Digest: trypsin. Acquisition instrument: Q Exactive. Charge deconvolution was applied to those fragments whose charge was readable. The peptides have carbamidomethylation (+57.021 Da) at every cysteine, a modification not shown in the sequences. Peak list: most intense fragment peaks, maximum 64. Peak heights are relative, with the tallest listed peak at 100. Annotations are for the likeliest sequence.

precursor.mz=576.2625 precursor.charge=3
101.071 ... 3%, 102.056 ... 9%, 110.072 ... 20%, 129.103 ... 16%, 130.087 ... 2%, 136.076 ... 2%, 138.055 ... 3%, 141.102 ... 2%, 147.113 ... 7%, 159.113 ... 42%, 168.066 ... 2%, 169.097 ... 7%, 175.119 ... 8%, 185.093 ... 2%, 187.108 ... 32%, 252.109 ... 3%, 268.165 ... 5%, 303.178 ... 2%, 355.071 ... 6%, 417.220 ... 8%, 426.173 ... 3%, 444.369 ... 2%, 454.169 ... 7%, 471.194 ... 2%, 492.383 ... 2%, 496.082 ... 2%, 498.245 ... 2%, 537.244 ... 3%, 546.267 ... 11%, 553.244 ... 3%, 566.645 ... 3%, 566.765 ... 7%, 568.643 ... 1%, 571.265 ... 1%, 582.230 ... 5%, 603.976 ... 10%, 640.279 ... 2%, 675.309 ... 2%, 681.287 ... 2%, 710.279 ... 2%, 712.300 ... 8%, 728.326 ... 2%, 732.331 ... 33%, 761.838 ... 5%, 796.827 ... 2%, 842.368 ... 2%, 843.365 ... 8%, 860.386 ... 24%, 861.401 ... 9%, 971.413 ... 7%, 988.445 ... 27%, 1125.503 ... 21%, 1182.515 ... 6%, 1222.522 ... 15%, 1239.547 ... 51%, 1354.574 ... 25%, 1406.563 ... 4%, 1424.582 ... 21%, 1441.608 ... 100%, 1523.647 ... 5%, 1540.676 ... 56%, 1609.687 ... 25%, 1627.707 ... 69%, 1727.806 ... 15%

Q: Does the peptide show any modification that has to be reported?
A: No, nothing to report.

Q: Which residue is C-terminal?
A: Arginine, i.e. R.

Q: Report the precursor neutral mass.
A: (m/z − 1.00728) × 3 = 1725.766 Da.

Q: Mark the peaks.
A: 101.071: Imm-Q, 102.056: Imm-E, 110.072: Imm-H, 159.113: a2, 169.097: b2-H2O, 175.119: y1, 187.108: b2, 252.109: int(GGH), 268.165: b3-H2O, 303.178: y2, 417.220: y3, 546.267: y4, 675.309: y5, 712.300: y13-H2O++, 732.331: y6, 761.838: y14-H2O++, 842.368: y7-H2O, 843.365: y7-NH3, 860.386: y7, 971.413: y8-NH3, 988.445: y8, 1125.503: y9, 1182.515: y10, 1222.522: y11-NH3, 1239.547: y11, 1354.574: y12, 1441.608: y13, 1523.647: y14-NH3, 1540.676: y14, 1609.687: y15-H2O, 1627.707: y15

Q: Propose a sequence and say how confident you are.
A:
  VSVSDGGHQQGEENQR: secure, 99%

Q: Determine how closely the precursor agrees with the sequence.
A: The theoretical value, m/z 576.2628, yields a relative error of -0.6 ppm.

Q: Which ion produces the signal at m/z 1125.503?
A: Peak m/z 1125.503 -> y9: the last 9 residues (HQQGEENQR), charge 1+.

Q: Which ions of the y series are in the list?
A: y1, y2, y3, y4, y5, y6, y7, y8, y9, y10, y11, y12, y13, y14 and y15.